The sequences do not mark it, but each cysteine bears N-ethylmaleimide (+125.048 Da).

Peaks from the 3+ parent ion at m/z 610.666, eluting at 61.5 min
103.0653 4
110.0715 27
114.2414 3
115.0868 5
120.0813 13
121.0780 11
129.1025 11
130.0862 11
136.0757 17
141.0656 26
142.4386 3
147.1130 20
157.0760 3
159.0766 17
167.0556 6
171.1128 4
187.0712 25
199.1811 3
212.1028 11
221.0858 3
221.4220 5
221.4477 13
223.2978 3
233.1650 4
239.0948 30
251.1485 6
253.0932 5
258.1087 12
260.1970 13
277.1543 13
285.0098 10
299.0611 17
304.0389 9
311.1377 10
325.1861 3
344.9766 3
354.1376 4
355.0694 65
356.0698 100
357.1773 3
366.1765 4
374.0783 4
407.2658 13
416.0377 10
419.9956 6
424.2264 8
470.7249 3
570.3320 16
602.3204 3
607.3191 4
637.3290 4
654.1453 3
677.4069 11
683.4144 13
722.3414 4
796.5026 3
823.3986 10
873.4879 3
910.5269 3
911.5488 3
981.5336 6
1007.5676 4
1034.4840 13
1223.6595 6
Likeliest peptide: ADAVLHDTPNILYFIK 99%
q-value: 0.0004 | Protein: Glutamine-binding periplasmic protein (glnH, P0AEQ5) | Species: Escherichia coli | Neutral mass: 1828.976 Da | Residues whose order the peaks leave open: A1-D2, L5-H6, P9-N10
Interpreted peaks:
  110.0715 immonium H
  120.0813 immonium F
  129.1025 y(1)-H2O
  130.0862 y(1)-NH3
  136.0757 immonium Y
  147.1130 y(1)
  159.0766 a(2)
  187.0712 b(2)
  258.1087 b(3)
  260.1970 y(2)
  277.1543 y(4)-NH3^2
  325.1861 internal PNI
  357.1773 b(4)
  366.1765 internal LHD
  407.2658 y(3)
  424.2264 internal LYF
  570.3320 y(4)
  607.3191 b(6)
  683.4144 y(5)
  722.3414 b(7)
  796.5026 y(6)
  823.3986 b(8)
  1034.4840 b(10)
  1223.6595 y(10)

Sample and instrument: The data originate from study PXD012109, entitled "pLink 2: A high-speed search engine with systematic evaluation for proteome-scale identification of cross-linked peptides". The biological source of the sample is Escherichia coli. Sample details: material: periplasmic proteins; medium: M9 medium; mixed: unlabeled and 15N-labeled cells; fraction: 7. Enzyme used for proteolysis: trypsin. Instrument: Q Exactive, HCD.